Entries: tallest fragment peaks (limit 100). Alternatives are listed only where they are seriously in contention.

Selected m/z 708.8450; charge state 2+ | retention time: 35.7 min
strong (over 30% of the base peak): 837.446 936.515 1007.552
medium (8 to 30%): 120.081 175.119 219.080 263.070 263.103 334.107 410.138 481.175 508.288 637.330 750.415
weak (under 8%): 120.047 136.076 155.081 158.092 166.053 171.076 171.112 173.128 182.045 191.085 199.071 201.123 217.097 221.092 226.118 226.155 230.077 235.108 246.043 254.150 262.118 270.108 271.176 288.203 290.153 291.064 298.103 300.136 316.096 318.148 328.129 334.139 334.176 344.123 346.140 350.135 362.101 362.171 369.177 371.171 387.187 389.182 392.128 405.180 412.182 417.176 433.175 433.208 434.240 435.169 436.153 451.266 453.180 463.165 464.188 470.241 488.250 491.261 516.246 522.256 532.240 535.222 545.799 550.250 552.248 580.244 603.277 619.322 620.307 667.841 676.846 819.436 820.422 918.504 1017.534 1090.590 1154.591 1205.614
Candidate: FDM(+15.99)AVSLEGYLR (confidence 99%)
Backbone bonds with an ion: 10 of 11; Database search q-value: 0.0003; Precursor neutral mass: 1415.675 Da; Stretches of unproven order: F1-D2
Assigned peaks: 175.119 y1, 288.203 y2, 451.266 y3, 508.288 y4, 637.330 y5, 750.415 y6, 837.446 y7, 936.515 y8, 1007.552 y9, 1154.591 y10, 263.103 b2, 410.138 b3, 481.175 b4, 580.244 b5, 158.092 y1-NH3, 271.176 y2-NH3, 434.240 y3-NH3, 491.261 y4-NH3, 619.322 y5-H2O, 620.307 y5-NH3, 819.436 y7-H2O, 820.422 y7-NH3, 918.504 y8-H2O, 1090.590 y10-CH4SO, 1205.614 y11-CH4SO, 346.140 b3-CH4SO, 392.128 b3-H2O, 417.176 b4-CH4SO, 463.165 b4-H2O, 516.246 b5-CH4SO, 603.277 b6-CH4SO, 235.108 a2, 453.180 a4, 552.248 a5, 676.846 parent-CH4SO^2+, 171.112 AV internal, 173.128 SL-CO internal, 191.085 M(+15.99)A-CO internal, 201.123 SL internal, 219.080 M(+15.99)A internal, 221.092 GY internal, 263.070 DM(+15.99) internal, 318.148 M(+15.99)AV internal, 334.107 DM(+15.99)A internal, 334.176 GYL internal, 350.135 EGY internal, 387.187 SLEG internal, 405.180 M(+15.99)AVS internal, 433.175 DM(+15.99)AV internal, 120.081 immonium F, 136.076 immonium Y

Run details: The peptides result from digestion with trypsin. Note that the instrument was Q Exactive.